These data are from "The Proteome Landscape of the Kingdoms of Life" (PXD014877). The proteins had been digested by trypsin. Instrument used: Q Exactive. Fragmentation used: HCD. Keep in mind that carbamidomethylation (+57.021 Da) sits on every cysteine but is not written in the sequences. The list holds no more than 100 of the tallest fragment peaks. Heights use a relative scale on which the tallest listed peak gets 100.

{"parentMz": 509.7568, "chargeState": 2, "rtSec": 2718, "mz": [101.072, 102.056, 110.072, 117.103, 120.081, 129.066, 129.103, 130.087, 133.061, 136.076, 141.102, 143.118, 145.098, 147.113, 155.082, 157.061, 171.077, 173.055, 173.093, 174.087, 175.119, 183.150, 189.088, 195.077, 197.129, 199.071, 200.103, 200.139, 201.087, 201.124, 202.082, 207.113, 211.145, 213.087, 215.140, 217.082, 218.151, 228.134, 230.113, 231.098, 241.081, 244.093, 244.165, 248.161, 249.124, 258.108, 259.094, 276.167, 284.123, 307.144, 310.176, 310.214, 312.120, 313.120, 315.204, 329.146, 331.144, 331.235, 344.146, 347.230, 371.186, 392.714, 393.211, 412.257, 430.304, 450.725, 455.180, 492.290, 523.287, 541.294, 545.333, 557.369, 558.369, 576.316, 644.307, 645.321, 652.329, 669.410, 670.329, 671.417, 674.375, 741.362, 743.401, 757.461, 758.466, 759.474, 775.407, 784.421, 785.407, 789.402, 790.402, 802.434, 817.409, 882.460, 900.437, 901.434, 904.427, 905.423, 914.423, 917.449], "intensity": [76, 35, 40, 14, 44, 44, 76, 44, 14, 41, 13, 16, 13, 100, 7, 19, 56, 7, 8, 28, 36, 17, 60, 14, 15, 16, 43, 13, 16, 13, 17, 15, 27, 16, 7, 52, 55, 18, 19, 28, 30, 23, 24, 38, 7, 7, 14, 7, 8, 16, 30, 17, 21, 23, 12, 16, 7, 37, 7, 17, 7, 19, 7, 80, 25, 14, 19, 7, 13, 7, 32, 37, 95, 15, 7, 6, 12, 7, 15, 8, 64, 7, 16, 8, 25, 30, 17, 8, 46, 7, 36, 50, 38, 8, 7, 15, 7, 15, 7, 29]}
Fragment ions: immonium Q = 101.072, immonium E = 102.056, y1-H2O = 129.103, y1-NH3 = 130.087, y1 = 147.113, a2 = 189.088, b2-H2O = 199.071, y2-H2O = 200.139, y2-NH3 = 201.124, b2 = 217.082, y2 = 218.151, y3 = 331.235, int. EDV = 344.146, y7-H2O²⁺ = 392.714, y7-NH3²⁺ = 393.211, y4 = 430.304, y8-NH3²⁺ = 450.725, y5 = 545.333, y6 = 674.375, y7-H2O = 784.421, y7-NH3 = 785.407, y7 = 802.434, y8-NH3 = 900.437
Candidate peptides:
1) TDQEDVLAK (very high)
Modified residues: none | Formula: C42H71N11O18 | Calculated monoisotopic mass: 1017.4979 Da | Matched intensity: 35% | Bond coverage: 7 of 8 | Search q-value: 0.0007 | Protein's organism: Gallus gallus | Observed mass: 1017.499 Da